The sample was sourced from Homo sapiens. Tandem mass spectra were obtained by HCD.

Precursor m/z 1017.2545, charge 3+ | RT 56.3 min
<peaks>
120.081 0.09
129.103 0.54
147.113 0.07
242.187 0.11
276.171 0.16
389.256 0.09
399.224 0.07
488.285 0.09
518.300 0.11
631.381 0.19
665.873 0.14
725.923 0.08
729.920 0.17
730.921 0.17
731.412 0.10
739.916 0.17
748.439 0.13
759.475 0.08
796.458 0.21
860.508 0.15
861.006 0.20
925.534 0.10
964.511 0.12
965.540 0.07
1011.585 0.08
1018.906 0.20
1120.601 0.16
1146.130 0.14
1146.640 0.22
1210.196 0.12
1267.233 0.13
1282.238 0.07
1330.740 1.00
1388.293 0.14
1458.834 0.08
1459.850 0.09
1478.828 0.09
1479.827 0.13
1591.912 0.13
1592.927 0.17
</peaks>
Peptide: FKLEIKYELNSLLKPLGVTDLFNQVK
Reliability: 99%
Modifications: none
Formula: C144H233N33O39
Precursor error: +5.0 ppm
Intensity explained: 84%
Backbone bonds with an ion: 13 of 25
Precursor neutral mass: 3048.742 Da
Stretches of unproven order: F1-K2, Y7-L12, P15-L16, G17-V18, T19-D20, L21-F22, N23-V25
Assignments:
120.081: imm(F)
129.103: y1-18
147.113: y1
242.187: KL internal
276.171: b2
389.256: b3
488.285: y4
518.300: b4
631.381: b5
665.873: y12(2+)
729.920: y13(2+)
731.412: y6-17
739.916: b12(2+)
748.439: y6
759.475: b6
796.458: b13(2+)
860.508: b14(2+)
861.006: b14(2+) iso1
925.534: y24(3+)
964.511: y8
1120.601: y10
1146.130: y20(2+)
1146.640: y20(2+) iso1
1210.196: y21(2+)
1330.740: y12
1458.834: y13
1459.850: y13 iso1
1478.828: b12
1479.827: b12 iso1
1591.912: b13
1592.927: b13 iso1